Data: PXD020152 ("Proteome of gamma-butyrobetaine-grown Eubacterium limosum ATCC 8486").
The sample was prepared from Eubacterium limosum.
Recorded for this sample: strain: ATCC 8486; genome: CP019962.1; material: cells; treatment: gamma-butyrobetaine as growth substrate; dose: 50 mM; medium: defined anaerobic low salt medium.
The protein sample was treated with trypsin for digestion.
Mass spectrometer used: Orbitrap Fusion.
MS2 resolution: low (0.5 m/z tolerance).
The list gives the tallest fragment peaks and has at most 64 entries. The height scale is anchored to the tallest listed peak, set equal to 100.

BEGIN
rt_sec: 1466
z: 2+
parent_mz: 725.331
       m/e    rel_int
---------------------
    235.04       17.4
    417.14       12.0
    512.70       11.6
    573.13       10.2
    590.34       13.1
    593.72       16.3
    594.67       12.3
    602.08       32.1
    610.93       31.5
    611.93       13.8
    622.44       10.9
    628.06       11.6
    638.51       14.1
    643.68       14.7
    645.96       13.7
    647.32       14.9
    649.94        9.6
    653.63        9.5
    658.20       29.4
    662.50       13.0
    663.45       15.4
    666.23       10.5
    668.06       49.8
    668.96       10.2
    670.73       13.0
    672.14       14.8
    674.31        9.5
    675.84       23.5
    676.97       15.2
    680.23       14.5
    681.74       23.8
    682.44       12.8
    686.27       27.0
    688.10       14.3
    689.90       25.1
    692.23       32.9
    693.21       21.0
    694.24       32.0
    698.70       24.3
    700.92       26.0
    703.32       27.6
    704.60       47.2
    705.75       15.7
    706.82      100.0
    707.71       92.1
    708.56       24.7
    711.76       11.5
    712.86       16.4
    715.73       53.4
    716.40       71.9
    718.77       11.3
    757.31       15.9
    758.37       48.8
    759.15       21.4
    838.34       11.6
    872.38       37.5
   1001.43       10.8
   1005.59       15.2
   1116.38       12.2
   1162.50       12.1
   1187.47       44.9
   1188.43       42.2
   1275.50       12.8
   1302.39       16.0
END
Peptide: YVADENPDEEIR - high, 99%
Formula: C61H92N16O25; Calculated monoisotopic mass: 1448.6420 Da; Bonds covered: 8 of 11; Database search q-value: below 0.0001; Source protein: Glutamine-dependent NAD(+) synthetase (nadE, A0ABT5USP7); Location: 505-516; Precursor neutral mass: 1448.647 Da; Order taken from the database: Y1-V2, P7-E9
Ion assignments:
235.04	a2
417.14	y3
674.31	b6-H2O
692.23	b6
716.40	precursor-H2O++
758.37	y6
872.38	y7
1001.43	y8
1116.38	y9
1162.50	b10
1187.47	y10
1188.43	y10 M+1
1275.50	b11